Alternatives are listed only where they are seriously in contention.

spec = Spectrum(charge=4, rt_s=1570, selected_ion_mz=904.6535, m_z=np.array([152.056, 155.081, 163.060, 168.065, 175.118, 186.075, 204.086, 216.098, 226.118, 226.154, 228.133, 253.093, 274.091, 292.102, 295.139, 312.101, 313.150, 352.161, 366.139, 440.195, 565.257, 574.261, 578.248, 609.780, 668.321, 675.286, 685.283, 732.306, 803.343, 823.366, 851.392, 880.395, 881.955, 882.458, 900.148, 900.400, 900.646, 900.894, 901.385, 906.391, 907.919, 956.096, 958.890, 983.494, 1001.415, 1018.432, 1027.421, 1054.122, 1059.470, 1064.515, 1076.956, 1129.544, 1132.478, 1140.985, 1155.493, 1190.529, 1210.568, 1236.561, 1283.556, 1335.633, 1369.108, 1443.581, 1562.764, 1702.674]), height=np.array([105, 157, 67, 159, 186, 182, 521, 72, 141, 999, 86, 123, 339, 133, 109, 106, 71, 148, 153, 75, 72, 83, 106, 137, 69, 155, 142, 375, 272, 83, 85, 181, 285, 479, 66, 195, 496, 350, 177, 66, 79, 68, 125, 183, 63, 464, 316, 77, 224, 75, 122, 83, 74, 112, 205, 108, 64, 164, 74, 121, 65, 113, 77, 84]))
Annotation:
ion	m/z
y1	175.118
y5	675.286
y6	732.306
y7	803.343
y9	1018.432
y10	1155.493
y10(2+)	578.248
y11	1283.556
y12	1443.581
y14	1702.674
y15(2+)	901.385
y16(2+)	958.890
y17(2+)	1027.421
y17(3+)	685.283
y18(2+)	1076.956
y19(2+)	1140.985
y30(3+)	1059.470
b3	312.101
b4	440.195
b10	880.395
b14	1236.561
b15	1335.633
b15(2+)	668.321
b17	1562.764
b19(2+)	907.919
y9-NH3	1001.415
y19-NH3(2+)	1132.478
b13-H2O(2+)	574.261
b14-H2O(2+)	609.780
prec-H2O(4+)	900.148
prec-NH3(4+)	900.400
int. PG	155.081
int. NT	216.098
int. PGA	226.118
int. PK	226.154
int. VQ	228.133
int. HD	253.093
int. PGAS	313.150
int. VHD	352.161
prec-NH3(4+) 13C	900.646
prec-NH3(4+) 13C2	900.894
Assignment: C[+39.9949]APKPGASAGPSTAVQVHDVC[+57.0215]VC[+57.0215]QHNTAGPNC[+57.0215]ER (likely)

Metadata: Enzymatic digestion was performed using trypsin. Fragmentation used: HCD.